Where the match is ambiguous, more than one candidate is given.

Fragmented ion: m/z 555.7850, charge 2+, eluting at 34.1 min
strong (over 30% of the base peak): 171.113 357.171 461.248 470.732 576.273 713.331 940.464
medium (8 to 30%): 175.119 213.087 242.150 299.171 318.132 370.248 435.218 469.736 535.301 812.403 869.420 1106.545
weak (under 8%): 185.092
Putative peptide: GLAGVHDSAQR - confident, 99%
Modified residues: none | Mass error: -2.1 ppm | Bonds covered: 7 of 10 | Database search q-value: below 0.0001 | Stretches of unproven order: G1-L2, S8-Q10
Peaks accounted for:
* 713.331 = y6
* 357.171 = y6++
* 461.248 = y4
* 576.273 = y5
* 470.732 = y9++
* 171.113 = b2
* 940.464 = y9
* 299.171 = b4
* 435.218 = y8++
* 869.420 = y8
* 175.119 = y1
* 242.150 = b3
* 812.403 = y7
* 535.301 = b6

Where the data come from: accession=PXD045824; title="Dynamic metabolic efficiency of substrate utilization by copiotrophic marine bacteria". Species in the dataset: Alteromonas macleodii and Ruegeria pomeroyi DSS-3. Conditions of this sample: strain: DSS-3; material: cells; medium: acetate. Proteolytic enzyme: trypsin. The mass spectrometer used for acquisition was Orbitrap Fusion.